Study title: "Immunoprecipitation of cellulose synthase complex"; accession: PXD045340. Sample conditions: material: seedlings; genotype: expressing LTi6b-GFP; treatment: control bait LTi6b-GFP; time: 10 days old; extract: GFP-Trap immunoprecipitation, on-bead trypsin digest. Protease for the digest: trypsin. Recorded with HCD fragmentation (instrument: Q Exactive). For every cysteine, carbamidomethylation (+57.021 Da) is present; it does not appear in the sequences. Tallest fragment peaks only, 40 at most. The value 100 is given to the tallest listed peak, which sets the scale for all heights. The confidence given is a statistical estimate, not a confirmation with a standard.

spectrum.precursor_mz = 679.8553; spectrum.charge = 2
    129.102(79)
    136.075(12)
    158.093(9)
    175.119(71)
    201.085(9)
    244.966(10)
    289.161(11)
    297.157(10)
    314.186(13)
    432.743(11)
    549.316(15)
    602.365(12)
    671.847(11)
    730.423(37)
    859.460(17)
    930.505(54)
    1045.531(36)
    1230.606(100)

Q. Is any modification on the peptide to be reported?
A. No modifications to list.

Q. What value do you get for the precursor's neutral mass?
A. The value is 1357.696 Da, the product of (m/z − 1.00728) and 2.

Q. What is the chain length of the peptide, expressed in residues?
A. Residue count: 12.

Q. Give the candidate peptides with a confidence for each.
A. {"KGQDAEQSLLNR": "99%"}

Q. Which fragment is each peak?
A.
1230.606: y11
175.119: y1
930.505: y8
730.423: y6
1045.531: y9
859.460: y7
314.186: b3
602.365: y5
289.161: y2
297.157: b3-NH3
201.085: internal AE
158.093: y1-NH3